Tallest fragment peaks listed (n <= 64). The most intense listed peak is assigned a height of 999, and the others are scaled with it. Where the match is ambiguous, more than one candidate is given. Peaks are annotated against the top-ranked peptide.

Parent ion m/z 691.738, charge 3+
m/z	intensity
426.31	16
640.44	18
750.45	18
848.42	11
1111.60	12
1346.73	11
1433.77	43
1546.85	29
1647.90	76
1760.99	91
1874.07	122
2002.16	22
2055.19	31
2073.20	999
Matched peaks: y6 750.45 | y12 1346.73 | y13 +S 1433.77 | y14 +I 1546.85 | y15 +T 1647.90 | y16 +L 1760.99 | y17 +I 1874.07 | y18 +K 2002.16 | b4 426.31 | b6 +TI 640.44 | precursor 2073.20
Proposed sequence: AKILTISTLSASHYIVISR
How sure: 90%
Alternative assignments: n/a
PTMs: none | Backbone bonds with an ion: 8 of 18 | Observed mass: 2072.192 Da | Termini: one end was not made by the enzyme

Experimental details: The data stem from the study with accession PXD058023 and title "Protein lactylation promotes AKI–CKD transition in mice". Species: Mus musculus. The sample: material: kidney. Proteins were cut into peptides with trypsin. Measurements were performed with timsTOF Pro as the instrument. Charge deconvolution was applied to those fragments whose charge was readable.